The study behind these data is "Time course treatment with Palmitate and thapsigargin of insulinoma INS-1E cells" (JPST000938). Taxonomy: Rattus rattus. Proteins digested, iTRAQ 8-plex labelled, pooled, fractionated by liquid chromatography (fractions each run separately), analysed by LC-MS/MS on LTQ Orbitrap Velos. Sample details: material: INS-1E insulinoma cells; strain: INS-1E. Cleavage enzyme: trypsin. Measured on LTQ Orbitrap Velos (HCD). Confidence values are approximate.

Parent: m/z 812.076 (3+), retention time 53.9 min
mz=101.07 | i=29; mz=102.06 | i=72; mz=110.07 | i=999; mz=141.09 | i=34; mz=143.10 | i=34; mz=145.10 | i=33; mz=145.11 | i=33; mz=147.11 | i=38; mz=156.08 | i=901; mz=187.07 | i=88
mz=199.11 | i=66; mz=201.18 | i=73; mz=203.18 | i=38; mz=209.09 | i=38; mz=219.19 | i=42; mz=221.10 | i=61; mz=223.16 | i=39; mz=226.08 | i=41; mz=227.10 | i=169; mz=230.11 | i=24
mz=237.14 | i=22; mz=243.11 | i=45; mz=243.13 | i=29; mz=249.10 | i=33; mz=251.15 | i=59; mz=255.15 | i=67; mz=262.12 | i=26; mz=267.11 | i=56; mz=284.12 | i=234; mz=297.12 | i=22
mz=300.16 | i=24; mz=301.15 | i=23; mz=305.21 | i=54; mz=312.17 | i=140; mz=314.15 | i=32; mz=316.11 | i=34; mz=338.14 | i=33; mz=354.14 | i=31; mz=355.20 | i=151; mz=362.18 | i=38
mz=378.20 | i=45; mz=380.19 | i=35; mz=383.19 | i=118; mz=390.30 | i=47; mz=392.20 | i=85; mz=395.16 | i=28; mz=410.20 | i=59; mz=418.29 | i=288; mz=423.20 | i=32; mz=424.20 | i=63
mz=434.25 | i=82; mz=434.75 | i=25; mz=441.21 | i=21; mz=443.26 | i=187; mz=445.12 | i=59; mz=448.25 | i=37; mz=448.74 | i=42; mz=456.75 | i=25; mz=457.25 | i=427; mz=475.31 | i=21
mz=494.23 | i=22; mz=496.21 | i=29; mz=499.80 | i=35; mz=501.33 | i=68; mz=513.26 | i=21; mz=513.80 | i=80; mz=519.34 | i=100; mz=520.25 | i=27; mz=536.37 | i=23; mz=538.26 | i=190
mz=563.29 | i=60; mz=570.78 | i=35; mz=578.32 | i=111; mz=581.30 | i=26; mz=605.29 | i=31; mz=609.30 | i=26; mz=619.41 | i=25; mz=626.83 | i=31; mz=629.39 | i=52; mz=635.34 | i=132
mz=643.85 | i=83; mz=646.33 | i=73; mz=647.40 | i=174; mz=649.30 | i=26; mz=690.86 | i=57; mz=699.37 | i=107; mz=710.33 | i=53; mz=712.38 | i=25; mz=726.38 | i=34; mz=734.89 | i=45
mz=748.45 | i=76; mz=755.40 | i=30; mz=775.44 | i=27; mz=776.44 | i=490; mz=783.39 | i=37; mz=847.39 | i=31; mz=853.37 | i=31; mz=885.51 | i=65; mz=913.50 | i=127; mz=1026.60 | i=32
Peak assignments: y1 = 156.08, y2 = 255.15, y3 = 312.17, y4 = 441.21, y5 = 538.26, y8 = 853.37, b1 = 418.29, b2 = 519.34, b3 = 647.40, b4 = 776.44, b5 = 913.50, b5²⁺ = 457.25, b6 = 1026.60, b6²⁺ = 513.80, b7²⁺ = 578.32, b8²⁺ = 635.34, b9²⁺ = 699.37, b10²⁺ = 734.89, y2-H2O = 237.14, y4-H2O = 423.20, y5-H2O = 520.25, y6-H2O = 649.30, b2-H2O = 501.33, b3-H2O = 629.39, b5-H2O²⁺ = 448.25, b5-NH3²⁺ = 448.74, b8-NH3²⁺ = 626.83, b9-NH3²⁺ = 690.86, b10-NH3²⁺ = 726.38, a1 = 390.30, a3 = 619.41, a4 = 748.45, a5 = 885.51, internal GE = 187.07, internal EP-CO = 199.11, internal EP-H2O = 209.09, internal HL-CO = 223.16, internal EP = 227.10, internal TQ = 230.11, internal NQ = 243.11, internal LE = 243.13, internal EH-H2O = 249.10, internal HL = 251.15, internal EH = 267.11, internal PEG = 284.12, internal LGE = 300.16, internal NQA = 314.15, internal GEE = 316.11, internal EHL-H2O = 362.18, internal EHL = 380.19, internal PEGV = 383.19, internal HLEN = 494.23, internal TQEH = 496.21, immonium Q = 101.07, immonium E = 102.06, immonium H = 110.07, intact tag = 305.21
Possible identities:
1. (+304.21)-LTQEHLENQALGEEPEGVH (almost certain, 99%)
Mods: an iTRAQ 8-plex tag on the N-terminus
Molecular formula: C97[13C]7H164N29[15N]O37
Calculated mass: 2433.2079 Da
Matched intensity: 76%
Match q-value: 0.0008
Residues whose order the peaks leave open: G12-E14